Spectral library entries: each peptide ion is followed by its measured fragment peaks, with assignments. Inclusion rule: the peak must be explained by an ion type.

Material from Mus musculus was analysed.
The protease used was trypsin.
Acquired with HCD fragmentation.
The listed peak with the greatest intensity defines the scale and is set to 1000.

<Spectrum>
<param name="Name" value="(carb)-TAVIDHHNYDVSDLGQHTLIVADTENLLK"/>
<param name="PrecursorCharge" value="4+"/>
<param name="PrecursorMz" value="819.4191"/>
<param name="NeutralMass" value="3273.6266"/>
<mz_array>110.072 117.066 129.103 130.087 136.076 143.119 145.061 147.113 171.113 198.088 216.099 260.198 287.172 315.167 373.282 466.223 487.327 596.758 605.272 654.802 680.339 717.419 724.909 747.319 755.835 832.443 883.000 903.483 984.531 1002.548 1115.641 1228.723 1329.765</mz_array>
<intensity_array>652 60 83 100 231 77 224 360 57 1000 385 338 297 510 88 82 197 84 375 70 76 383 77 101 223 428 94 659 184 723 500 408 385</intensity_array>
<annotation>"imm H" "a1" "y1-H2O" "y1-NH3" "imm Y" "internal AV-CO" "b1" "y1" "internal AV" "b2-H2O" "b2" "y2" "a3" "b3" "y3" "b8++" "y4" "b10-NH3++" "b10++" "b11++" "b6" "y6" "y13-H2O++" "b13-NH3++" "b13++" "y7" "y16++" "y8" "y9-H2O" "y9" "y10" "y11" "y12"</annotation>
</Spectrum>
Probability correct: 90%